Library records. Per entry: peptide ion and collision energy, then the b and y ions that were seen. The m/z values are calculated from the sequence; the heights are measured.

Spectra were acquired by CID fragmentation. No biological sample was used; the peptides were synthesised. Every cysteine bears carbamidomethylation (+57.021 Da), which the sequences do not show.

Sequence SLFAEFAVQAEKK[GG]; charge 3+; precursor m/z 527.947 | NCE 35
peak(201.123, 50) (b(2))
peak(348.192, 20) (b(3))
peak(408.732, 10) (y(6)++)
peak(518.293, 20) (y(3))
peak(582.306, 20) (y(9)++)
peak(589.330, 20) (y(4))
peak(617.825, 120) (y(10)++)
peak(691.359, 999) (y(11)++)
peak(717.389, 20) (y(5))
peak(766.377, 10) (b(7))

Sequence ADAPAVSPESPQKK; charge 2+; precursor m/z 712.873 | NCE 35
peak(355.161, 40) (b(4))
peak(426.198, 50) (b(5))
peak(500.319, 80) (y(4))
peak(525.267, 60) (b(6))
peak(535.796, 10) (y(10)++)
peak(584.322, 619) (y(11)++)
peak(587.351, 90) (y(5))
peak(612.299, 50) (b(7))
peak(619.841, 999) (y(12)++)
peak(677.354, 20) (y(13)++)
peak(813.446, 310) (y(7))
peak(838.394, 20) (b(9))
peak(900.479, 559) (y(8))
peak(925.426, 20) (b(10))
peak(999.547, 110) (y(9))
peak(1070.584, 50) (y(10))
peak(1150.537, 10) (b(12))
peak(1167.637, 40) (y(11))
peak(1278.632, 20) (b(13))

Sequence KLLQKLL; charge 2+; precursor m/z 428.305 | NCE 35
peak(132.102, 77) (y(1))
peak(242.186, 220) (b(2))
peak(245.186, 296) (y(2))
peak(251.173, 11) (y(4)++)
peak(306.216, 22) (b(5)++)
peak(307.715, 22) (y(5)++)
peak(355.270, 285) (b(3))
peak(362.758, 999) (b(6)++)
peak(373.281, 252) (y(3))
peak(483.329, 450) (b(4))
peak(501.340, 187) (y(4))
peak(611.424, 604) (b(5))
peak(614.424, 702) (y(5))
peak(724.508, 252) (b(6))
peak(727.508, 648) (y(6))

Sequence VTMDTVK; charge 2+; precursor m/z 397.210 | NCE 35
peak(147.113, 20) (y(1))
peak(201.123, 320) (b(2))
peak(246.181, 10) (y(2))
peak(297.152, 10) (y(5)++)
peak(332.164, 20) (b(3))
peak(347.229, 60) (y(3))
peak(447.191, 10) (b(4))
peak(462.256, 70) (y(4))
peak(593.296, 999) (y(5))
peak(647.307, 10) (b(6))
peak(694.344, 300) (y(6))

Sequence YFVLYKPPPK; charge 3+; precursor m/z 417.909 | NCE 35
peak(147.113, 20) (y(1))
peak(219.639, 70) (y(4)++)
peak(244.166, 10) (y(2))
peak(283.687, 40) (y(5)++)
peak(311.139, 140) (b(2))
peak(341.218, 20) (y(3))
peak(365.218, 50) (y(6)++)
peak(407.729, 30) (b(6)++)
peak(410.207, 30) (b(3))
peak(421.760, 20) (y(7)++)
peak(438.271, 210) (y(4))
peak(471.295, 999) (y(8)++)
peak(504.781, 30) (b(8)++)
peak(523.292, 30) (b(4))
peak(544.829, 659) (y(9)++)
peak(553.308, 10) (b(9)++)
peak(566.366, 30) (y(5))
peak(686.355, 30) (b(5))
peak(729.429, 70) (y(6))
peak(842.513, 20) (y(7))

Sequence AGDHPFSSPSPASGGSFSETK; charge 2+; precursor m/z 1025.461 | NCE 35
peak(377.203, 45) (y(3))
peak(381.152, 340) (b(4))
peak(464.235, 114) (y(4))
peak(478.204, 45) (b(5))
peak(492.215, 45) (b(10)++)
peak(534.254, 91) (y(11)++)
peak(540.741, 68) (b(11)++)
peak(577.770, 45) (y(12)++)
peak(611.304, 114) (y(5))
peak(619.775, 23) (b(13)++)
peak(625.273, 340) (b(6))
peak(626.296, 136) (y(13)++)
peak(648.286, 114) (b(14)++)
peak(698.336, 91) (y(6))
peak(712.305, 227) (b(7))
peak(713.328, 114) (y(15)++)
peak(720.313, 45) (b(16)++)
peak(755.357, 68) (y(7))
peak(793.847, 45) (b(17)++)
peak(799.337, 590) (b(8))
peak(812.378, 159) (y(8))
peak(835.389, 999) (y(17)++)
peak(837.363, 159) (b(18)++)
peak(896.390, 91) (b(9))
peak(899.411, 204) (y(9))
peak(903.918, 500) (y(18)++)
peak(952.408, 227) (b(20)++)
peak(961.432, 636) (y(19)++)
peak(970.448, 136) (y(10))
peak(983.422, 477) (b(10))
peak(989.943, 431) (y(20)++)
peak(1067.500, 477) (y(11))
peak(1080.474, 45) (b(11))
peak(1151.512, 204) (b(12))
peak(1154.532, 182) (y(12))
peak(1238.544, 45) (b(13))
peak(1251.585, 954) (y(13))
peak(1295.565, 23) (b(14))
peak(1338.617, 409) (y(14))
peak(1352.587, 23) (b(15))
peak(1425.649, 250) (y(15))
peak(1439.619, 45) (b(16))
peak(1572.718, 136) (y(16))
peak(1586.687, 68) (b(17))
peak(1669.770, 681) (y(17))
peak(1673.719, 45) (b(18))
peak(1802.762, 136) (b(19))
peak(1903.809, 23) (b(20))

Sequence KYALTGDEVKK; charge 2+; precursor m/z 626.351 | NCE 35
peak(275.208, 100) (y(2))
peak(292.166, 50) (b(2))
peak(363.203, 20) (b(3))
peak(374.276, 100) (y(3))
peak(375.195, 20) (b(7)++)
peak(439.716, 30) (b(8)++)
peak(445.253, 50) (y(8)++)
peak(476.287, 140) (b(4))
peak(480.772, 70) (y(9)++)
peak(503.319, 220) (y(4))
peak(553.298, 200) (b(10)++)
peak(562.303, 979) (y(10)++)
peak(577.334, 260) (b(5))
peak(618.346, 999) (y(5))
peak(675.367, 300) (y(6))
peak(749.383, 240) (b(7))
peak(776.415, 450) (y(7))
peak(878.425, 230) (b(8))
peak(889.499, 240) (y(8))
peak(960.536, 559) (y(9))
peak(977.494, 430) (b(9))
peak(1105.589, 470) (b(10))
peak(1123.599, 539) (y(10))

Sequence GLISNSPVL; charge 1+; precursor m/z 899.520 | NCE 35
peak(284.197, 40) (b(3))
peak(328.223, 230) (y(3))
peak(371.229, 60) (b(4))
peak(415.255, 180) (y(4))
peak(485.272, 110) (b(5))
peak(529.298, 60) (y(5))
peak(572.304, 869) (b(6))
peak(616.330, 210) (y(6))
peak(669.357, 90) (b(7))
peak(729.414, 200) (y(7))
peak(768.425, 999) (b(8))
peak(842.498, 20) (y(8))

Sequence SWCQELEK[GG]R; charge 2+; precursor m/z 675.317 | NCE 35
peak(274.119, 170) (b(2))
peak(417.257, 450) (y(2))
peak(434.149, 90) (b(3))
peak(538.761, 999) (y(7)++)
peak(546.299, 440) (y(3))
peak(562.208, 60) (b(4))
peak(588.261, 10) (b(8)++)
peak(631.801, 110) (y(8)++)
peak(659.383, 400) (y(4))
peak(691.250, 80) (b(5))
peak(788.426, 380) (y(5))
peak(804.334, 70) (b(6))
peak(916.485, 420) (y(6))
peak(933.377, 90) (b(7))
peak(1076.515, 370) (y(7))
peak(1175.515, 140) (b(8))

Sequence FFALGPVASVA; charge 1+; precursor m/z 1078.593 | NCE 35
peak(479.265, 20) (b(4))
peak(543.314, 110) (y(6))
peak(600.335, 160) (y(7))
peak(633.340, 20) (b(6))
peak(713.419, 170) (y(8))
peak(732.408, 160) (b(7))
peak(784.456, 130) (y(9))
peak(803.445, 440) (b(8))
peak(890.477, 320) (b(9))
peak(989.545, 999) (b(10))

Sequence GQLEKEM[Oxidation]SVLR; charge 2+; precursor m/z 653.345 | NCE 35
peak(288.203, 10) (y(2))
peak(299.171, 20) (b(3))
peak(387.271, 10) (y(3))
peak(428.214, 20) (b(4))
peak(439.742, 30) (y(7)++)
peak(474.303, 30) (y(4))
peak(504.263, 30) (y(8)++)
peak(560.805, 130) (y(9)++)
peak(621.339, 999) (y(5))
peak(624.834, 10) (y(10)++)
peak(685.352, 30) (b(6))
peak(750.381, 110) (y(6))
peak(878.476, 110) (y(7))
peak(1007.519, 70) (y(8))
peak(1018.487, 10) (b(9))
peak(1120.603, 30) (y(9))
peak(1131.571, 20) (b(10))